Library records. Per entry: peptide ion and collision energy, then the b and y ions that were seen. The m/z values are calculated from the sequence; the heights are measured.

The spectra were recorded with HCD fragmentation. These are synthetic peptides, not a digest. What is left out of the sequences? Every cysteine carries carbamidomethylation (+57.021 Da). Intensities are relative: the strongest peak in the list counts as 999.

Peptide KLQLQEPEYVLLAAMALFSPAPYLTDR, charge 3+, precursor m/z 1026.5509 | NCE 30
{175.119, 172} = y1
{242.186, 8} = b2
{290.146, 44} = y2
{370.245, 15} = b3
{382.701, 8} = y6++
{391.194, 69} = y3
{483.329, 44} = b4
{504.278, 38} = y4
{565.298, 86} = b9++
{611.388, 82} = b5
{614.832, 249} = b10++
{667.341, 13} = y5
{671.374, 317} = b11++
{727.916, 320} = b12++
{740.430, 112} = b6
{763.435, 530} = b13++
{798.953, 400} = b14++
{835.431, 48} = y7
{864.474, 65} = b15++
{899.992, 71} = b16++
{932.484, 999} = y8
{956.534, 11} = b17++
{966.525, 36} = b8
{1019.516, 717} = y9
{1129.589, 65} = b9
{1166.584, 489} = y10
{1228.657, 109} = b10
{1279.668, 189} = y11
{1341.741, 76} = b11
{1350.705, 106} = y12
{1481.746, 39} = y13

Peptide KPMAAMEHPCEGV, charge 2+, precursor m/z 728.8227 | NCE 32
{226.155, 201} = b2
{357.195, 82} = b3
{428.233, 97} = b4
{448.710, 58} = b8++
{464.181, 115} = y4
{499.270, 63} = b5
{561.234, 999} = y5
{577.251, 165} = b10++
{630.310, 38} = b6
{641.773, 273} = b11++
{664.775, 234} = y12++
{670.283, 127} = b12++
{698.293, 126} = y6
{759.353, 133} = b7
{827.335, 53} = y7
{896.412, 730} = b8
{958.376, 150} = y8
{1029.413, 179} = y9
{1100.450, 338} = y10
{1231.490, 301} = y11
{1328.543, 520} = y12

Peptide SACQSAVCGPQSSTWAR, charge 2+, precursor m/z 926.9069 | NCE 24
{159.076, 12} = b2
{175.119, 107} = y1
{246.156, 145} = y2
{319.107, 75} = b3
{432.235, 113} = y3
{447.166, 123} = b4
{533.283, 96} = y4
{534.198, 136} = b5
{575.259, 9} = y10++
{605.235, 201} = b6
{620.315, 114} = y5
{704.303, 367} = b7
{707.347, 140} = y6
{767.857, 91} = y14++
{847.872, 289} = y15++
{864.334, 249} = b8
{883.391, 11} = y16++
{921.355, 118} = b9
{932.458, 237} = y8
{989.480, 685} = y9
{1146.467, 57} = b11
{1149.511, 999} = y10
{1233.499, 30} = b12
{1248.579, 403} = y11
{1319.616, 173} = y12
{1406.648, 156} = y13
{1421.578, 31} = b14
{1534.707, 18} = y14
{1607.658, 13} = b15
{1678.695, 18} = b16

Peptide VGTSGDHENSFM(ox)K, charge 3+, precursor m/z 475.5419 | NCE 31
{147.113, 234} = y1
{157.097, 202} = b2
{258.145, 56} = b3
{294.148, 140} = y2
{441.217, 40} = y3
{454.700, 102} = y7++
{512.214, 76} = y8++
{528.249, 49} = y4
{540.724, 172} = y9++
{584.240, 341} = y10++
{634.764, 345} = y11++
{642.292, 109} = y5
{663.275, 999} = y12++
{771.334, 101} = y6
{908.393, 43} = y7

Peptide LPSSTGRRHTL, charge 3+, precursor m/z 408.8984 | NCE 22
{132.102, 1} = y1
{211.144, 22} = b2
{298.176, 1} = b3
{370.208, 1} = y3
{370.220, 1} = y6++
{420.744, 2} = y7++
{464.260, 16} = y8++
{496.773, 1} = b9++
{507.776, 303} = y9++
{547.297, 21} = b10++
{556.302, 999} = y10++

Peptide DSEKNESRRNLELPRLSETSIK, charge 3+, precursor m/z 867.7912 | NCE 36
{147.113, 999} = y1
{203.066, 71} = b2
{260.197, 265} = y2
{347.229, 145} = y3
{448.277, 199} = y4
{515.798, 28} = y9++
{551.765, 140} = b9++
{572.340, 114} = y10++
{574.247, 47} = b5
{608.787, 152} = b10++
{664.351, 79} = y6
{703.289, 33} = b6
{729.850, 314} = b12++
{777.435, 78} = y7
{786.392, 106} = b13++
{828.476, 75} = y14++
{912.969, 61} = b15++
{950.042, 136} = y16++
{1030.589, 86} = y9
{1071.585, 64} = y18++
{1143.673, 106} = y10

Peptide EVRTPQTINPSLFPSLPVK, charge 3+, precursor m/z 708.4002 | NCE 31
{147.113, 100} = y1
{229.118, 16} = b2
{246.181, 18} = y2
{320.705, 49} = y6++
{343.234, 549} = y3
{356.193, 78} = b6++
{385.219, 47} = b3
{406.717, 244} = b7++
{456.318, 59} = y4
{463.259, 74} = b8++
{486.267, 73} = b4
{494.297, 18} = y9++
{520.280, 88} = b9++
{542.824, 350} = y10++
{568.807, 20} = b10++
{583.320, 63} = b5
{599.845, 21} = y11++
{640.403, 999} = y6
{711.378, 319} = b6
{742.399, 92} = b13++
{787.471, 601} = y7
{812.426, 696} = b7
{900.555, 300} = y8
{925.510, 497} = b8
{987.587, 204} = y9
{997.575, 21} = y18++
{1039.553, 571} = b9
{1084.640, 716} = y10
{1198.683, 282} = y11
{1223.638, 34} = b11
{1336.722, 22} = b12

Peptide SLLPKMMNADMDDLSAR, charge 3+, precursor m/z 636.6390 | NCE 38
{175.119, 410} = y1
{201.123, 999} = b2
{246.156, 78} = y2
{314.207, 65} = b3
{333.188, 246} = y3
{446.272, 740} = y4
{561.299, 579} = y5
{670.396, 21} = b6
{674.309, 20} = b12++
{676.326, 582} = y6
{749.328, 53} = y13++
{797.855, 63} = y14++
{801.436, 16} = b7
{807.367, 469} = y7
{922.393, 298} = y8
{993.431, 155} = y9
{1101.543, 21} = b10
{1107.474, 166} = y10
{1238.514, 185} = y11
{1369.554, 202} = y12

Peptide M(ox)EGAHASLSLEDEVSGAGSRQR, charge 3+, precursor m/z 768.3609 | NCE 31
{175.119, 147} = y1
{277.085, 116} = b2
{334.107, 107} = b3
{405.144, 74} = b4
{459.249, 106} = y9++
{523.771, 358} = y10++
{542.203, 112} = b5
{581.284, 124} = y11++
{613.240, 83} = b6
{629.274, 50} = b12++
{645.805, 55} = y12++
{700.272, 46} = b7
{702.347, 105} = y13++
{745.863, 323} = y14++
{802.405, 526} = y15++
{845.921, 885} = y16++
{881.440, 999} = y17++
{949.969, 514} = y18++
{985.488, 114} = y19++
{1013.999, 326} = y20++
{1046.534, 57} = y10
{1257.542, 58} = b12

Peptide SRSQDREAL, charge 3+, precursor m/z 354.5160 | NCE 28
{132.102, 271} = y1
{244.140, 63} = b2
{331.172, 33} = b3
{365.683, 268} = b6++
{366.188, 69} = y6++
{430.204, 999} = b7++
{465.723, 615} = b8++
{574.258, 77} = b5
{603.310, 95} = y5

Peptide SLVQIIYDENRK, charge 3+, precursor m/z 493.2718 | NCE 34
{147.113, 16} = y1
{201.123, 599} = b2
{209.132, 9} = y3++
{273.653, 17} = y4++
{300.192, 56} = b3
{303.214, 25} = y2
{331.167, 34} = y5++
{412.698, 219} = y6++
{417.257, 144} = y3
{428.250, 32} = b4
{469.241, 178} = y7++
{525.783, 186} = y8++
{541.334, 20} = b5
{546.299, 300} = y4
{589.812, 95} = y9++
{639.346, 143} = y10++
{661.326, 447} = y5
{824.390, 999} = y6
{937.474, 773} = y7
{1050.558, 488} = y8
{1178.616, 9} = y9

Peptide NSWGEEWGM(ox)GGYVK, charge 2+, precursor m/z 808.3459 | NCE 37
{147.113, 950} = y1
{202.082, 681} = b2
{246.181, 632} = y2
{388.162, 621} = b3
{409.245, 330} = y3
{445.183, 166} = b4
{466.266, 329} = y4
{523.287, 999} = y5
{670.323, 205} = y6
{727.344, 831} = y7
{913.424, 531} = y8
{1042.466, 393} = y9
{1228.530, 384} = y11

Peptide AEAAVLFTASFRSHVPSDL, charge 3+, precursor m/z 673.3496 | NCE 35
{132.102, 71} = y1
{201.087, 999} = b2
{272.124, 590} = b3
{334.161, 120} = y3
{343.161, 208} = b4
{431.214, 953} = y4
{442.230, 46} = b5
{530.282, 105} = y5
{732.367, 53} = y13++
{886.460, 116} = b17++
{910.474, 60} = y8
{1144.575, 97} = y10
{1215.612, 96} = y11
{1316.659, 239} = y12
{1463.728, 81} = y13
{1576.812, 48} = y14